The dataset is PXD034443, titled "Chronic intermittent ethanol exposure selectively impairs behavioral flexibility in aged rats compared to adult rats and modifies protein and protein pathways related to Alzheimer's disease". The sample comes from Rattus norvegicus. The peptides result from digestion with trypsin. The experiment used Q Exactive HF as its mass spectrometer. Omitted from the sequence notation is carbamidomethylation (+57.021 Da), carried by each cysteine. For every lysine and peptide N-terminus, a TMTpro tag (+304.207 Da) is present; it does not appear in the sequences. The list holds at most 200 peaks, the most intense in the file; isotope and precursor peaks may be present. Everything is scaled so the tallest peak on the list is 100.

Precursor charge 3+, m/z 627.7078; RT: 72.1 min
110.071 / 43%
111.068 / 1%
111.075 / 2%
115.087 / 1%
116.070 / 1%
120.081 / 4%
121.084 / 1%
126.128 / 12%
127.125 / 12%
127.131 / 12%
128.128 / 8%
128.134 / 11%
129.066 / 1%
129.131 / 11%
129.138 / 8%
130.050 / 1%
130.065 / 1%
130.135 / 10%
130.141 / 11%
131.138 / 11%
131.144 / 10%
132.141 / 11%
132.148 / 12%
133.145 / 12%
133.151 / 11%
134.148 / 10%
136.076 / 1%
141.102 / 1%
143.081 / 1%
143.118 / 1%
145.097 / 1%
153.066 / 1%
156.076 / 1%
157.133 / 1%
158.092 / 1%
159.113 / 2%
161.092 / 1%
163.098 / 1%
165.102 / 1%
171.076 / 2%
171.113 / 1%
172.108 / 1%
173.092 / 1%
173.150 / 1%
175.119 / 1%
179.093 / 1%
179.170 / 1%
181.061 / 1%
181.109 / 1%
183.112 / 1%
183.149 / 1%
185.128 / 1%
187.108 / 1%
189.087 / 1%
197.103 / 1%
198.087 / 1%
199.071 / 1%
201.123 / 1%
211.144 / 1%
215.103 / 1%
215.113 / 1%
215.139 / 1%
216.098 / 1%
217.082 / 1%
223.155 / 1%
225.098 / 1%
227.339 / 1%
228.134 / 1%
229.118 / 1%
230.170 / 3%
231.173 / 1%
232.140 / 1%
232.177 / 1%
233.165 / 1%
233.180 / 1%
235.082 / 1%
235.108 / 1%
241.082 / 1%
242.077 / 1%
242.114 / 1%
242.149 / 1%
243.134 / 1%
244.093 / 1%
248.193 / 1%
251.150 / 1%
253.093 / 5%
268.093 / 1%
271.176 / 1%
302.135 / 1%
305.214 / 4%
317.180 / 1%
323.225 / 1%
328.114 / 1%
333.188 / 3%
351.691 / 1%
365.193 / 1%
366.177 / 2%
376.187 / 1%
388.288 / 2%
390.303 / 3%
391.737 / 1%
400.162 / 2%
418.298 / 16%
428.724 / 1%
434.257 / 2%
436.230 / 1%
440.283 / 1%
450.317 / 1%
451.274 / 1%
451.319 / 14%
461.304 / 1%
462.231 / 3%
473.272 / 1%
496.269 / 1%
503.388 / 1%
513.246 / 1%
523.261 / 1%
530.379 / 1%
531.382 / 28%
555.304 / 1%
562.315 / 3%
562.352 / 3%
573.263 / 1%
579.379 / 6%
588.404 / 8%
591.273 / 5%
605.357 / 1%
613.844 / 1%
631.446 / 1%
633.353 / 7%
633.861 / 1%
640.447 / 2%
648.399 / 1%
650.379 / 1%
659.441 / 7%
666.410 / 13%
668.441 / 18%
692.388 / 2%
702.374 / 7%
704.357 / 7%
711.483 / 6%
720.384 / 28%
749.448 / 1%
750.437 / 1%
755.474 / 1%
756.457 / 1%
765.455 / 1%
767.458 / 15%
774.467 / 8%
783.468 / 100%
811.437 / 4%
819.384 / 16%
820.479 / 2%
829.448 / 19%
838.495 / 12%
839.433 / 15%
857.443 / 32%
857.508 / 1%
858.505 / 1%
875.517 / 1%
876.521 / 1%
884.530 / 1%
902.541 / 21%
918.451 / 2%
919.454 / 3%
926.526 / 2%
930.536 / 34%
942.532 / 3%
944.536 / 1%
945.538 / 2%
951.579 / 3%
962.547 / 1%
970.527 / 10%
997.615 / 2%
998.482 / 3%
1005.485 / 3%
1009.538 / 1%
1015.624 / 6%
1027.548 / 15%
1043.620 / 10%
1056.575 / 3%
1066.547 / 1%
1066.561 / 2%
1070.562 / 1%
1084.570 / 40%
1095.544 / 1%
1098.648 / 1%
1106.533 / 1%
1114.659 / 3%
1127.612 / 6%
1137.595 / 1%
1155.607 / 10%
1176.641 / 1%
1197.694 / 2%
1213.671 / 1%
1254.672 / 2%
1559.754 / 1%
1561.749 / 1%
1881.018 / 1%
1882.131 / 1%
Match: LLHN[Deamidated]FLATSQK
ID confidence: secure
Mods: deamidation on N4
Formula: C74[13C]14H143N17[15N]4O23
Theoretical neutral mass: 1880.1017 Da
Intensity explained: 61%
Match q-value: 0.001
Species: Rattus norvegicus
Stretches of unproven order: none
Ions assigned:
immonium H: 110.071
immonium H 13C: 111.075
immonium F: 120.081
immonium F 13C: 121.084
reporter: 126.128
reporter: 127.125
reporter: 127.131
reporter: 128.128
reporter: 128.134
reporter: 129.131
reporter: 129.138
reporter: 130.135
reporter: 130.141
reporter: 131.138
reporter: 131.144
reporter: 132.141
reporter: 132.148
reporter: 133.145
reporter: 133.151
reporter: 134.148
int. AT-CO: 145.097
int. LA-CO: 157.133
int. TS-CO: 161.092
int. TS-H2O: 171.076
int. AT: 173.092
int. LA: 185.128
int. TS: 189.087
int. SQ-H2O: 198.087
int. SQ: 216.098
int. LH-CO: 223.155
int. HN[Deamidated]-CO: 225.098
int. LH: 251.150
int. HN[Deamidated]: 253.093
intact tag: 305.214
int. LHN[Deamidated]: 366.177
int. N[Deamidated]FL: 376.187
a1: 390.303
int. HN[Deamidated]F: 400.162
b1: 418.298
y1: 451.319
a2: 503.388
int. LHN[Deamidated]F: 513.246
b2: 531.382
y2-NH3: 562.352
y2: 579.379
a3: 640.447
y3-H2O: 648.399
y3: 666.410
b3: 668.441
y4-H2O: 749.448
y4-NH3: 750.437
a4: 755.474
b4-H2O: 765.455
y4: 767.458
b4: 783.468
y5-H2O: 820.479
y5: 838.495
a5: 902.541
b5: 930.536
y6: 951.579
a6: 1015.624
b6: 1043.620
y7: 1098.648
b7: 1114.659
b8-H2O: 1197.694
y8: 1213.671